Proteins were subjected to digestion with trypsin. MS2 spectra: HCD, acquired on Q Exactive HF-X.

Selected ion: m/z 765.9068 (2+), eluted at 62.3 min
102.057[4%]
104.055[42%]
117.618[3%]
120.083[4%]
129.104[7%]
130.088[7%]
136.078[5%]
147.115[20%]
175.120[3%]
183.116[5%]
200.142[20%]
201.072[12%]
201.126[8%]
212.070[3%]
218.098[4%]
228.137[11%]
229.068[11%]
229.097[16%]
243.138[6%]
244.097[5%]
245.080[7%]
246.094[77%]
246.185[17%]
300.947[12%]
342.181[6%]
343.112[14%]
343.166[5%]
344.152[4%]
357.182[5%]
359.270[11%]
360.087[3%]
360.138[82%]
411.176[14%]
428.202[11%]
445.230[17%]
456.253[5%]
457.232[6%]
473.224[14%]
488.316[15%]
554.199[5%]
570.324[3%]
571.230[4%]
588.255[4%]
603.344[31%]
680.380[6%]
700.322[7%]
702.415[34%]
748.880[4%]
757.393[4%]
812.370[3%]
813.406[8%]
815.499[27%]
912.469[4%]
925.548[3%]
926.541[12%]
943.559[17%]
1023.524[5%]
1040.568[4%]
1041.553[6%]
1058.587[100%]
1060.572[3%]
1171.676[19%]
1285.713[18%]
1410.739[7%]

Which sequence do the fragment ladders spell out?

With a charge of 2+, the precursor at m/z 765.9068 amounts to 1529.799 Da as a neutral molecule.

y series, C-terminal residue first, counted from water plus a proton (19.018):
y1 147.115: +128.097 = K
y2 246.185: +99.070 = V
y3 359.270: +113.085 = L/I
y4 488.316: +129.046 = E
y5 603.344: +115.028 = D
y6 702.415: +99.071 = V
y7 815.499: +113.084 = L/I
y8 943.559: +128.060 = Q
y9 1058.587: +115.028 = D
y10 1171.676: +113.089 = L/I
y11 1285.713: +114.037 = N
What remains between the final y ion and the whole peptide (MH+)? 245.09 = perhaps M + N (order unknown)

b ions: N-terminus first, starting mass one proton (1.007):
b2 246.094: +245.087 = perhaps M + N (order unknown)
b3 360.138: +114.044 = N
b4 473.224: +113.086 = L/I
b5 588.255: +115.031 = D

The steps fix <245.087>NLDQLVDELVK, where a mass stands for residues that they leave open. L = Leu or Ile.

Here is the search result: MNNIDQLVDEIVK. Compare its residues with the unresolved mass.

245.087 = MN (calculated 245.083)
Whole peptide: calculated 1529.776 Da, measured 1529.799.

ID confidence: 99%
Annotated peaks:
- immonium E, 102.057
- immonium M, 104.055
- y1-H2O, 129.104
- y1-NH3, 130.088
- y1, 147.115
- int(NI-CO), 200.142
- a2, 218.098
- int(NI), 228.137
- b2-NH3, 229.068
- int(NN), 229.097
- int(EI), 243.138
- int(DQ), 244.097
- int(DE), 245.080
- b2, 246.094
- y2, 246.185
- int(NNI), 342.181
- b3-NH3, 343.112
- int(NID), 343.166
- int(VDE), 344.152
- int(IDQ), 357.182
- y3, 359.270
- b3, 360.138
- a4, 445.230
- int(DQLV), 456.253
- b4, 473.224
- y4, 488.316
- b5-NH3, 571.230
- b5, 588.255
- y5, 603.344
- y6, 702.415
- precursor-NH3++, 757.393
- b7-NH3, 812.370
- y7, 815.499
- y8-H2O, 925.548
- y8-NH3, 926.541
- y8, 943.559
- y9-H2O, 1040.568
- y9-NH3, 1041.553
- y9, 1058.587
- y10, 1171.676
- y11, 1285.713